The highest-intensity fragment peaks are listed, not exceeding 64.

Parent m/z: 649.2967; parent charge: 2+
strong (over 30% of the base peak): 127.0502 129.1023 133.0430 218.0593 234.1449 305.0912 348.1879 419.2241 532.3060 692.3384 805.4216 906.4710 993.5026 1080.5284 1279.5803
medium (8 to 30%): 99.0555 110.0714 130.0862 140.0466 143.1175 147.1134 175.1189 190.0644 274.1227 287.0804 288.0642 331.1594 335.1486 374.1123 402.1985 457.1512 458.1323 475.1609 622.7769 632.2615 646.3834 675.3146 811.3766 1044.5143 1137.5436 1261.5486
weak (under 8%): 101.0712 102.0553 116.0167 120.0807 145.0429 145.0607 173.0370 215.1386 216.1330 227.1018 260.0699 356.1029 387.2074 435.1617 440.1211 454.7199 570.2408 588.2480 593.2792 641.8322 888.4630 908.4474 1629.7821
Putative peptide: C(cam)GSSTIC(cam)IANSK
Probability: 99%
Modifications: carbamidomethylation on C1 and carbamidomethylation on C7
Calculated mass: 1296.5802 Da
Precursor error: -1.1 ppm
Share of listed intensity explained: 75%
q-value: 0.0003
Protein: EGF-like domain-containing protein (NEMVEDRAFT_v1g96560, A7RXB8)
Location: 260-271
Taxon: Nematostella vectensis
Neutral mass: 1296.579 Da
Labelled peaks: 147.1134: y1+ | 234.1449: y2+ | 348.1879: y3+ | 419.2241: y4+ | 532.3060: y5+ | 692.3384: y6+ | 805.4216: y7+ | 906.4710: y8+ | 993.5026: y9+ | 1080.5284: y10+ | 218.0593: b2+ | 305.0912: b3+ | 129.1023: y1-H2O+ | 130.0862: y1-NH3+ | 216.1330: y2-H2O+ | 331.1594: y3-NH3+ | 402.1985: y4-NH3+ | 675.3146: y6-NH3+ | 888.4630: y8-H2O+ | 287.0804: b3-H2O+ | 374.1123: b4-H2O+ | 475.1609: b5-H2O+ | 588.2480: b6-H2O+ | 133.0430: a1+ | 190.0644: a2+ | 127.0502: int GS-H2O | 145.0607: int GS | 215.1386: int TI | 274.1227: int IC(cam) | 387.2074: int IC(cam)I

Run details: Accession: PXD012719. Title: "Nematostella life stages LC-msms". The sample was sourced from Nematostella vectensis. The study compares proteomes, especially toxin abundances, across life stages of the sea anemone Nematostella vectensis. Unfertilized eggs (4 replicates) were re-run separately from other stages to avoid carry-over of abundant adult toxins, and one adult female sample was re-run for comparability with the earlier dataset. Protease used: trypsin. Spectra from Q Exactive. The software merged each recognised isotope cluster into one peak at charge 1.